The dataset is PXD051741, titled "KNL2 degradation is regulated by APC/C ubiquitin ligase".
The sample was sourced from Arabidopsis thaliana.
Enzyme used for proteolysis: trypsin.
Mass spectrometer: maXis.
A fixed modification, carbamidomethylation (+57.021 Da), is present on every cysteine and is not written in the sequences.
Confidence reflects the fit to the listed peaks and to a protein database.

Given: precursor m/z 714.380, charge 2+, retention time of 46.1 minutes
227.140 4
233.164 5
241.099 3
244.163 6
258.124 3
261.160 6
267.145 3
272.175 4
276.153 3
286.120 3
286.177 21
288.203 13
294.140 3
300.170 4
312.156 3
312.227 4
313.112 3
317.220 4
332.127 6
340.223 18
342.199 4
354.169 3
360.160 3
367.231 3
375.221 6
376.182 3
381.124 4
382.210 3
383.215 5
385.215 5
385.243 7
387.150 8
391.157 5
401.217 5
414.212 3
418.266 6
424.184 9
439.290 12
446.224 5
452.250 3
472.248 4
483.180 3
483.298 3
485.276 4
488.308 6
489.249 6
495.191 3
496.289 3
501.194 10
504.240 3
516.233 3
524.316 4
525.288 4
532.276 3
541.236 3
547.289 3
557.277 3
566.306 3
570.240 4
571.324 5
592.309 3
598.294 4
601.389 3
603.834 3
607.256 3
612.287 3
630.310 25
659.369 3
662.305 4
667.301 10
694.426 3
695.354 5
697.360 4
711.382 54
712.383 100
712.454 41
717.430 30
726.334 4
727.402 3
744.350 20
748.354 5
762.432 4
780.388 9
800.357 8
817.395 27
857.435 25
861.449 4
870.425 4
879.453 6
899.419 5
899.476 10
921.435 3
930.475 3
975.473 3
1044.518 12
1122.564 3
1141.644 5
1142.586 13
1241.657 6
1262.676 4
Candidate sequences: {"SVVVWLNPSSDPK": "very strong"}
Modifications: none
Molecular formula: C65H102N16O20
Calculated mass: 1426.7456 Da
Explained intensity: 19%
Bond coverage: 8 of 12
Precursor neutral mass: 1426.745 Da
Residues whose order the peaks leave open: S1-V2, P8-S9, S10-D11, P12-K13
What each peak is: y2-NH3 227.140 | y2 244.163 | b3 286.177 | b4-H2O 367.231 | b4 385.243 | y4 446.224 | y5-NH3 516.233 | b5 571.324 | y6 630.310 | y7-H2O 726.334 | y7 744.350 | y8 857.435 | y10 1142.586 | y11 1241.657